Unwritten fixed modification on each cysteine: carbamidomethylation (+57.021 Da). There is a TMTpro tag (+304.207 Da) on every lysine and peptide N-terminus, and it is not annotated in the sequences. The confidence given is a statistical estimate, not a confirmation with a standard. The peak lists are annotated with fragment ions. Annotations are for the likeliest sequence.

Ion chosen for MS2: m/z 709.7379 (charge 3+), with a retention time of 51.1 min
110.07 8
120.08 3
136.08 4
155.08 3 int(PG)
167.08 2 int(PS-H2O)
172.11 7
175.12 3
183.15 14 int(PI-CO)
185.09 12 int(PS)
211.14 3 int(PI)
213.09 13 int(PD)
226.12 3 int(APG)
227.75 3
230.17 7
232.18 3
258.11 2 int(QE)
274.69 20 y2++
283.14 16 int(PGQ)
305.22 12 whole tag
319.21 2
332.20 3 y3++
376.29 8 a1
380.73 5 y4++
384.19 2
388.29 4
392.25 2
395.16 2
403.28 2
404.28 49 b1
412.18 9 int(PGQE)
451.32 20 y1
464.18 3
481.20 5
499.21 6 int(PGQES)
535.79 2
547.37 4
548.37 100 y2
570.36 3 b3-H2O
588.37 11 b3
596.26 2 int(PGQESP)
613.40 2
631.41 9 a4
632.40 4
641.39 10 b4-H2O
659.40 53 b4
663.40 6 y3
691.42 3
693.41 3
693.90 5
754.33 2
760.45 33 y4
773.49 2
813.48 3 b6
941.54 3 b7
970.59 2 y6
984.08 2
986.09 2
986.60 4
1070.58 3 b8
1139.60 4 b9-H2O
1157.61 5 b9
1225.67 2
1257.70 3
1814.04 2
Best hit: VPSAPGQESPIPDPK (confident)
Mods: only the fixed ones | Explained intensity: 81% | From protein: Microtubule-associated protein 1A (MAP1A, P78559) | Residues: 1810-1824 | Organism: Homo sapiens | Precursor neutral mass: 2126.192 Da

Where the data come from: Origin (species): Homo sapiens. The sample: material: cells. Digestion enzyme: trypsin. The data were collected using HCD fragmentation.